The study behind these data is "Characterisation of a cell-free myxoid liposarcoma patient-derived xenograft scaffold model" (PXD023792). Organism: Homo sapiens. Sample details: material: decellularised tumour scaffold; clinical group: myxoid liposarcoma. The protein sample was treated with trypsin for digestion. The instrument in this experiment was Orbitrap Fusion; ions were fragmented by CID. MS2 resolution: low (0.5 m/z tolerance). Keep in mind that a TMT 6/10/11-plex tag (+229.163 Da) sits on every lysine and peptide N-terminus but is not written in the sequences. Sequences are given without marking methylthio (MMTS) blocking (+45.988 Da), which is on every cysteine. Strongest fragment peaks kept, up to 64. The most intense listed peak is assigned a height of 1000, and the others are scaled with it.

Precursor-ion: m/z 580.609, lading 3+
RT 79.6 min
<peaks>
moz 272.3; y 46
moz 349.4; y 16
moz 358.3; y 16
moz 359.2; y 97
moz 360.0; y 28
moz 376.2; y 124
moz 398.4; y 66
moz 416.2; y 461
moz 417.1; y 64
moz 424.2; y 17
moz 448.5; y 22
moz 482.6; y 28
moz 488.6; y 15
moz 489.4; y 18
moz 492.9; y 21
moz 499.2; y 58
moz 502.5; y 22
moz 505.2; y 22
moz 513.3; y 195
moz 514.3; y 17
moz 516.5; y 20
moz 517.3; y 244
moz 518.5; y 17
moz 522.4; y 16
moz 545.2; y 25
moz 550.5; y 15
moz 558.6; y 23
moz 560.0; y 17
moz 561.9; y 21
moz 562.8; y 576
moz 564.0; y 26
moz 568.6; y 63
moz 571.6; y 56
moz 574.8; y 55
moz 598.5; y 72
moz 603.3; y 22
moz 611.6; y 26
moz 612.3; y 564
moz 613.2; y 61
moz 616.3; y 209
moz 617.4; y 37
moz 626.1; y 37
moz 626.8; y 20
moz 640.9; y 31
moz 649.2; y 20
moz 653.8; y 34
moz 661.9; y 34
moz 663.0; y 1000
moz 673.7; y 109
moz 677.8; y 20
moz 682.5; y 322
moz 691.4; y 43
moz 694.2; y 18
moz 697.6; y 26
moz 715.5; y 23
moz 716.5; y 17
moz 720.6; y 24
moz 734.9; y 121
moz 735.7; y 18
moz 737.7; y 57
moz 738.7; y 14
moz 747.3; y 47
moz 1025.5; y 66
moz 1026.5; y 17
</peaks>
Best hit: CLPSACEVVTGSPR (high, 99%)
Modifications: only the fixed ones | Molecular formula: C68[13C]4H123N18[15N]O22S4 | Bonds covered: 7 of 13 | Protein: von Willebrand factor (VWF, P04275) | Location: 2494-2507 | Precursor neutral mass: 1738.805 Da | Stretches of unproven order: C1-A5, C6-E7, P13-R14
Labelled peaks: 272.3 [y2], 359.2 [y3], 360.0 [y3 isotope], 416.2 [y4], 417.1 [y4 isotope], 513.3 [b7(2+)], 517.3 [y5], 562.8 [b8(2+)], 603.3 [b9-H2O(2+)], 612.3 [b9(2+)], 616.3 [y6], 617.4 [y6 isotope], 653.8 [b10-H2O(2+)], 663.0 [b10(2+)], 682.5 [b11-H2O(2+)], 691.4 [b11(2+)], 715.5 [y7], 734.9 [b12(2+)], 747.3 [b5], 1025.5 [b7], 1026.5 [b7 isotope]